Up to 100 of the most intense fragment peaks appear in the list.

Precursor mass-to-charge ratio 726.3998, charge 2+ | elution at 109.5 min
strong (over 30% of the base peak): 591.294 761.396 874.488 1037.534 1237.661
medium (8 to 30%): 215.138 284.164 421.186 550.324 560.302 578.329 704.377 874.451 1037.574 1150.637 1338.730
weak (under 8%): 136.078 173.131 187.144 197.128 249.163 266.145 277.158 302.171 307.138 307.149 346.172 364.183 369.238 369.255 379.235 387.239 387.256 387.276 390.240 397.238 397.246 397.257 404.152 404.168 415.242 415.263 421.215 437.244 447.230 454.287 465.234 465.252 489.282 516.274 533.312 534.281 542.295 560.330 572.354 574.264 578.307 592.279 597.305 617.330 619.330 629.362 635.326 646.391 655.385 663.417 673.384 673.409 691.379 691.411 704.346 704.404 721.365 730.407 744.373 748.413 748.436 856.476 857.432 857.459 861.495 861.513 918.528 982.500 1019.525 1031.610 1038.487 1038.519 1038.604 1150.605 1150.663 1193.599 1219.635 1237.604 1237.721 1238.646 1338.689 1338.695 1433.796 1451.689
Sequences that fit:
1. ITSLYLGLGLNC[Carbamidomethyl]K (0.99)
Modified residues: carbamidomethylation on C12 | Theoretical neutral mass: 1450.7854 Da | Error: -0.2 ppm | Share of listed intensity explained: 66% | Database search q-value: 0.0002 | Protein: CUB domain-containing protein (D915_006522, A0A4E0R7B9) | Protein positions: 131-143 | Species: Fasciola hepatica | Neutral mass: 1450.785 Da | Order not fixed by the main ion series: C12-K13
Peak labels:
307.149: y2
421.186: y3
534.281: y4
591.294: y5
704.377: y6
761.396: y7
874.488: y8
1037.534: y9
1150.637: y10
1237.661: y11
619.330: y11++
1338.695: y12
215.138: b2
302.171: b3
415.263: b4
578.329: b5
691.411: b6
748.413: b7
861.513: b8
918.528: b9
1031.610: b10
404.152: y3-NH3
574.264: y5-NH3
744.373: y7-NH3
857.459: y8-NH3
1219.635: y11-H2O
197.128: b2-H2O
284.164: b3-H2O
397.246: b4-H2O
560.302: b5-H2O
673.384: b6-H2O
730.407: b7-H2O
187.144: a2
550.324: a5
390.240: internal LYL
465.234: internal TSLY
136.078: Y immonium

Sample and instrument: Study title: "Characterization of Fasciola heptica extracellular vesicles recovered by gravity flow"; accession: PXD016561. Origin (species): Fasciola hepatica. Experimental condition: material: extracellular vesicles from excretory-secretory products; time: adult stage, 5 h culture; extract: gravity flow dialysis isolation. Protease for the digest: trypsin.